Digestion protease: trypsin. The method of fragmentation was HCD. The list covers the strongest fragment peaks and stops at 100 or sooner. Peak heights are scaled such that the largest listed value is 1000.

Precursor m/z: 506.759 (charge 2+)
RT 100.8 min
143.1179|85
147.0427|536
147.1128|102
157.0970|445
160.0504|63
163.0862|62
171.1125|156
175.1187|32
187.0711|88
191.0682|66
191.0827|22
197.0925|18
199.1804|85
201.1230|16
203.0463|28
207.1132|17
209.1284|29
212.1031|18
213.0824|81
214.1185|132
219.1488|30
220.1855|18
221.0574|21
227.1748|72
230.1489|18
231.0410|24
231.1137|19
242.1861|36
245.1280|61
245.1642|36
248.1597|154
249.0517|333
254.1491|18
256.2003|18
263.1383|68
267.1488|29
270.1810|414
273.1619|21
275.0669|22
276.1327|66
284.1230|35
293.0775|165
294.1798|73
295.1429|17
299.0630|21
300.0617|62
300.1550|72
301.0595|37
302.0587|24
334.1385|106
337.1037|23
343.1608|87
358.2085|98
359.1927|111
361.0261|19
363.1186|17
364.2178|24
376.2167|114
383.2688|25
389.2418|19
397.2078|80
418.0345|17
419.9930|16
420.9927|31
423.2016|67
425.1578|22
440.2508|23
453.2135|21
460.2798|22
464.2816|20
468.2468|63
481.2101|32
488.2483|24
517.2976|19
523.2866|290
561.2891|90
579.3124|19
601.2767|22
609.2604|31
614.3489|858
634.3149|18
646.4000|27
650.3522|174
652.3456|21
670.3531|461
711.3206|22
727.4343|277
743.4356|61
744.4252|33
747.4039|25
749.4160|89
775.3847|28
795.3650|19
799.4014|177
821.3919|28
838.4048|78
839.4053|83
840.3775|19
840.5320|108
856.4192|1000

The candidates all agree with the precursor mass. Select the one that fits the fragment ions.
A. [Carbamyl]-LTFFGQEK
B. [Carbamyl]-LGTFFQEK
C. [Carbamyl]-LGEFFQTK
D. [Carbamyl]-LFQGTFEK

C - [Carbamyl]-LGEFFQTK.

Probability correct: 99%
Peak assignments:
147.11,y1
157.10,b1
214.12,b2
230.15,y2-H2O
248.16,y2
334.14,internal-GEF
343.16,b3
358.21,y3-H2O
359.19,y3-NH3
376.22,y3
423.20,internal-FFQ
481.21,internal-GEFF
523.29,y4
652.35,y5-H2O
670.35,y5
799.40,y6
838.40,y7-H2O
839.41,y7-H2O isotope
856.42,y7